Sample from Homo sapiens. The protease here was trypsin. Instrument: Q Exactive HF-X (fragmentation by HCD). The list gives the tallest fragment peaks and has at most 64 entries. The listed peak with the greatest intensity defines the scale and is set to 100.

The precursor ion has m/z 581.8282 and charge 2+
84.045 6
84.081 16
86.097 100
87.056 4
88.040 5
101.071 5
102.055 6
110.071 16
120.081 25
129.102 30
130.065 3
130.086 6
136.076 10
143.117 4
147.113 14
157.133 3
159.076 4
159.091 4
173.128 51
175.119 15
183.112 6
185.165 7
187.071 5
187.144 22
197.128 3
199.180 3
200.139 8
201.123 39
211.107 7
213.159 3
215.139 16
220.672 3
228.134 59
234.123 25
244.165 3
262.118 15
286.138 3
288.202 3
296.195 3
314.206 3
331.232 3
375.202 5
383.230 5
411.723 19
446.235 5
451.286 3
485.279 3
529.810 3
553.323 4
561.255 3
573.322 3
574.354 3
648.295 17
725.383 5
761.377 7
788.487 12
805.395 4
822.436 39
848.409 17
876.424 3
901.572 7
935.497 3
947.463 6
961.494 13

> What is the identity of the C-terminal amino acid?
Arginine (R).

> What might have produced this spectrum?
LNIPWNHIR
Posterior probability: 99%

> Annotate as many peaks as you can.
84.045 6 ?
84.081 16 ?
86.097 100 Imm-L/I
87.056 4 Imm-N
88.040 5 ?
101.071 5 ?
102.055 6 ?
110.071 16 Imm-H
120.081 25 ?
129.102 30 ?
130.065 3 ?
130.086 6 ?
136.076 10 ?
143.117 4 ?
147.113 14 ?
157.133 3 ?
159.076 4 ?
159.091 4 Imm-W
173.128 51 ?
175.119 15 y1+
183.112 6 ?
185.165 7 ?
187.071 5 ?
187.144 22 ?
197.128 3 ?
199.180 3 ?
200.139 8 a2+
201.123 39 ?
211.107 7 b2-NH3+
213.159 3 ?
215.139 16 ?
220.672 3 ?
228.134 59 b2+
234.123 25 ?
244.165 3 ?
262.118 15 ?
286.138 3 ?
288.202 3 y2+
296.195 3 ?
314.206 3 ?
331.232 3 ?
375.202 5 ?
383.230 5 ?
411.723 19 y6++
446.235 5 ?
451.286 3 ?
485.279 3 ?
529.810 3 ?
553.323 4 ?
561.255 3 ?
573.322 3 ?
574.354 3 ?
648.295 17 ?
725.383 5 y5+
761.377 7 ?
788.487 12 ?
805.395 4 ?
822.436 39 y6+
848.409 17 ?
876.424 3 ?
901.572 7 ?
935.497 3 ?
947.463 6 ?
961.494 13 ?

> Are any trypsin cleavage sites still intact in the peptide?
Missed cleavages: none.

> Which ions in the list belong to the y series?
y1, y2, y5 and y6.